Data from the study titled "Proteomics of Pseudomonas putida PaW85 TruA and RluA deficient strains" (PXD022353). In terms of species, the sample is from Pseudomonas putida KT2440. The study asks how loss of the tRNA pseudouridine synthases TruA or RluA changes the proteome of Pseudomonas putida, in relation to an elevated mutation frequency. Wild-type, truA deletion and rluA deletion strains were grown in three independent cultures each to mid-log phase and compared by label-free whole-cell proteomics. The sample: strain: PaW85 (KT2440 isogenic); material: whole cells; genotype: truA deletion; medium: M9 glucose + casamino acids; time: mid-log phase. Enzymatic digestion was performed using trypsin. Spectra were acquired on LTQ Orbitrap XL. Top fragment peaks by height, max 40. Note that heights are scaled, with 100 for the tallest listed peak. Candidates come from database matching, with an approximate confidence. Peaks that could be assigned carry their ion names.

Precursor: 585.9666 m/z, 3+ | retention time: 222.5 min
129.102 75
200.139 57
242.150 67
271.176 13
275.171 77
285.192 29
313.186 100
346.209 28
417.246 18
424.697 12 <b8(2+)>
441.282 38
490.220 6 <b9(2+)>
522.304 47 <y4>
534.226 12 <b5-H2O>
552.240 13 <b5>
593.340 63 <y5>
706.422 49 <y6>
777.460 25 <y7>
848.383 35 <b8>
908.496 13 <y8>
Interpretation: EHGLDPAQMALAFVTR - good
Theoretical neutral mass: 1754.8774 Da; Mass error: +0.3 ppm; Share of listed intensity explained: 35%; Bond coverage: 6 of 15; Species: Pseudomonas putida; Neutral mass: 1754.878 Da